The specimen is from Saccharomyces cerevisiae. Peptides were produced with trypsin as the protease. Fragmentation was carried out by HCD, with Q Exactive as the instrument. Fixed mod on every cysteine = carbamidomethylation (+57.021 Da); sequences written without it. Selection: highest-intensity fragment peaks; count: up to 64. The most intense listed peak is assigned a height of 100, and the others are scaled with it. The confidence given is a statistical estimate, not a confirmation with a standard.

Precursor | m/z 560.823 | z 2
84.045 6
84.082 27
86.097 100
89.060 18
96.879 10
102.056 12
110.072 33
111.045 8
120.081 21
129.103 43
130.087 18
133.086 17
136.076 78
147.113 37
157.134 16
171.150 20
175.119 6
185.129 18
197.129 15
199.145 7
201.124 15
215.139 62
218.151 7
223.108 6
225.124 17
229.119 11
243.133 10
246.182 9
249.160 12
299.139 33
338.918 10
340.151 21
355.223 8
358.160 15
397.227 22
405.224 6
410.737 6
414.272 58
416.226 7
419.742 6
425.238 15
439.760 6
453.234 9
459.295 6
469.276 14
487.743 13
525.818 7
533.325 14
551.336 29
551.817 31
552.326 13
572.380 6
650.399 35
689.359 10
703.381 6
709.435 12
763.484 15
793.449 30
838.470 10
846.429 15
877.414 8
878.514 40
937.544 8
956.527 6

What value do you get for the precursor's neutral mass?
The m/z less the proton mass (1.00728), all multiplied by 2, is 1119.631 Da.

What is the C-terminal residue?
K, lysine.

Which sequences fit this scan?
1. ELDIVHPAVK: almost certain

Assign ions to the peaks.
84.045 imm(E-18), 84.082 imm(K-17), 86.097 imm(L/I), 102.056 a1, 110.072 imm(H), 129.103 y1-18, 130.087 y1-17, 147.113 y1, 201.124 internal LD-28, 215.139 a2, 225.124 b2-18, 229.119 internal LD, 243.133 b2, 246.182 y2, 340.151 b3-18, 358.160 b3, 405.224 internal VHPA, 414.272 y4, 439.760 y8^2+, 453.234 b4-18, 551.336 y5, 551.817 p-18^2+, 650.399 y6, 689.359 b6-18, 763.484 y7, 878.514 y8, 956.527 b9-18

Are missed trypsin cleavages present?
Missed cleavages: none.

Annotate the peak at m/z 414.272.
At m/z 414.272: y4, corresponding to the last 4 residues (PAVK), charge 1+.